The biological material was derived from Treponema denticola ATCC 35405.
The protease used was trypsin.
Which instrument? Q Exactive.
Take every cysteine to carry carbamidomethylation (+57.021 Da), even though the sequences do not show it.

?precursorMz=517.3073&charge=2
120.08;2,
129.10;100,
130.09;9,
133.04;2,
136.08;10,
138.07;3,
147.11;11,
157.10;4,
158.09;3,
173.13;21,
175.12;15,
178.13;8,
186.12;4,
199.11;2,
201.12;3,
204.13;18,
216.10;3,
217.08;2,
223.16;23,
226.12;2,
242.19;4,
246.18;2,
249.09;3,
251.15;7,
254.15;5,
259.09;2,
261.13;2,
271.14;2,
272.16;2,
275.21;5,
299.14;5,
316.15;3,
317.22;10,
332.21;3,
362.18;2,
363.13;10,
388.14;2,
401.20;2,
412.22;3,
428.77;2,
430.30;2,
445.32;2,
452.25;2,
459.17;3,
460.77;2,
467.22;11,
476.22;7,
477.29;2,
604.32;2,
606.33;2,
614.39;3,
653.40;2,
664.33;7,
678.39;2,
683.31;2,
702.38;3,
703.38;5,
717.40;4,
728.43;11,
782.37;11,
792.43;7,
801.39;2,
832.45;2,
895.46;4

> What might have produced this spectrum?
LKNTM[Oxidation]IIGK [near certain]

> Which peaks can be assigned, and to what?
y1-H2O	129.10
y2	204.13
y7-CH4SO	728.43
y1	147.11
y3	317.22
y1-NH3	130.09
y7	792.43
y2-H2O	186.12
b2	242.19
b6	717.40
y6-CH4SO	614.39
y4	430.30
b5	604.32
y8 2+	460.77
y8-CH4SO 2+	428.77
b6-CH4SO	653.40
y8-NH3 2+	452.25
y6	678.39
Apparently also in the isolation window: HIVTDYER, charge 2, m/z 516.76; its peaks: y1 175.12, b2 251.15, y3 467.22, y5 683.31, y6 782.37, y7 895.46